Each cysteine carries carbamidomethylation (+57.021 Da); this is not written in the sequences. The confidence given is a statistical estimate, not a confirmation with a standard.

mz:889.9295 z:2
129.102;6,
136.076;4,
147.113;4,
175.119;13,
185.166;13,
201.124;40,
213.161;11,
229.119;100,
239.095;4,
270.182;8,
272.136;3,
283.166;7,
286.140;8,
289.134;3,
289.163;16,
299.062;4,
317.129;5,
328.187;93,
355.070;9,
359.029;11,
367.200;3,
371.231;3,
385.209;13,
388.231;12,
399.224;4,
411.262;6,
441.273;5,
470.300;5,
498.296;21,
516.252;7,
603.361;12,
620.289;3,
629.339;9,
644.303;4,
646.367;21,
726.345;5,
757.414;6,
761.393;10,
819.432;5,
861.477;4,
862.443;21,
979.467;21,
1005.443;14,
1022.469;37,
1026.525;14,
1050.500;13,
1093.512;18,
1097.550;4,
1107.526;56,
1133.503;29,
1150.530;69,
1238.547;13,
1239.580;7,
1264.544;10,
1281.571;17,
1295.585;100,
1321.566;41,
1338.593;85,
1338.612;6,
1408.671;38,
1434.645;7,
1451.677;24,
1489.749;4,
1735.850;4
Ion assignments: 175.12 -> y1 +R, 289.16 -> y2 +N, 388.23 -> y3 +V, 646.37 -> y5 +SK(carb), 761.39 -> y6 +D, 862.44 -> y7 +T, 1022.47 -> y8 +C, 1093.51 -> y9 +A, 1150.53 -> y10 +G, 1281.57 -> y11 +M, 1338.59 -> y12 +G, 1451.68 -> y13 +I, 726.35 -> y13^2, 229.12 -> b2 +DI, 328.19 -> b3 +V, 441.27 -> b4 +I, 498.30 -> b5 +G, 629.34 -> b6 +M, 1133.50 -> b11, 272.14 -> y2-17, 1005.44 -> y8-17, 1264.54 -> y11-17, 1321.57 -> y12-17, 1434.65 -> y13-17, 201.12 -> a2, 470.30 -> a5, 185.17 -> int. IV-28, 213.16 -> int. IV, 270.18 -> int. VIG, 317.13 -> int. GMGA
Top hit: DIVIGMGACTDSK(carb)VNR
ID confidence: 85%
Mods: carbamylation on K13
Formula: C71H123N23O26S2
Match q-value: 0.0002
Protein match: Purine nucleoside phosphorylase DeoD-type (deoD, A0A144DXX3)
Position in protein: 103-118
Taxon: Enterobacter cloacae
Precursor neutral mass: 1777.844 Da
Order not shown by the fragments: D1-I2, S12-K13

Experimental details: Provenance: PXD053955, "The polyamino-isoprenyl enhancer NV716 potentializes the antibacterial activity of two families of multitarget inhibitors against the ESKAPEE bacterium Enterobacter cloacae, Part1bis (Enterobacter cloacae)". The specimen is from Enterobacter cloacae. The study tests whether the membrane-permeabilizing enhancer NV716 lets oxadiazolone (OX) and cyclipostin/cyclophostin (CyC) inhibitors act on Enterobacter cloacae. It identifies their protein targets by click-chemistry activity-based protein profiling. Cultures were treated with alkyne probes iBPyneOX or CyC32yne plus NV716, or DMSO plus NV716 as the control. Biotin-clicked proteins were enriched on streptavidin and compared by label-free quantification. Experimental condition: strain: ATCC 23355; material: cell lysate; extract: streptavidin enrichment of click-labelled proteins. The peptides come from proteins digested with trypsin. The instrument in this experiment was Q Exactive Plus. The peak lists were processed by MaxQuant, which moves fragments of known charge to their 1+ m/z.